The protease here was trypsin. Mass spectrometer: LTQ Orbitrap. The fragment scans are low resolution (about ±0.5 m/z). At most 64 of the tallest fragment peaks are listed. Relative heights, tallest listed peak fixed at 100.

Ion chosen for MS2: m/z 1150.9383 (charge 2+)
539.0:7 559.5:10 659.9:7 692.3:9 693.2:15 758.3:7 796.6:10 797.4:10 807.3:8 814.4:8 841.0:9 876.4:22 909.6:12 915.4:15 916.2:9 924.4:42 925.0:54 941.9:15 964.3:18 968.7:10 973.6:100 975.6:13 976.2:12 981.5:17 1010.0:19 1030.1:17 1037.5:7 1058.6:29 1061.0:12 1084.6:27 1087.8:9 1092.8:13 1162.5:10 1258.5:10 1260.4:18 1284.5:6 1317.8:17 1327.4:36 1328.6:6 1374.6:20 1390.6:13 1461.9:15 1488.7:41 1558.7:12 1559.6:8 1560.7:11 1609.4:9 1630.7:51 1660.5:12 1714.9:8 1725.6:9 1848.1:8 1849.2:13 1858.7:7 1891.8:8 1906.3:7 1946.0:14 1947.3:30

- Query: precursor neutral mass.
  2299.862 Da, from (m/z − 1.00728) × 2.

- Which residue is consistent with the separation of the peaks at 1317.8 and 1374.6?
  The gap comes to 56.8. The residue that fits is glycine (G), residue mass 57.0.

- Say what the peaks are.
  {"y21++": 973.6, "y20++": 925.0, "y18": 1630.7, "y16": 1488.7, "b17": 1327.4, "y23++": 1058.6, "y14": 1374.6, "y12": 1260.4, "y13": 1317.8, "y22++": 1030.1, "y17-H3PO4": 1461.9, "y21": 1946.0, "y16-H3PO4": 1390.6, "b11-H2O": 909.6, "b9-NH3": 796.6, "y5-H2O": 559.5, "y12-H3PO4": 1162.5, "y6": 692.3, "y7": 807.3}

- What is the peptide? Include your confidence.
  NAGLPAM(+15.99)AAGGGGGGGDS(+79.97)DDEDTGR, 95%; or NAGLPAM(+15.99)AAGGGGGGGDSDDEDT(+79.97)GR, 5%
Localization is not certain.

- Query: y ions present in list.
  y6, y7, y12, y13, y14, y16, y18, y20, y21, y22 and y23.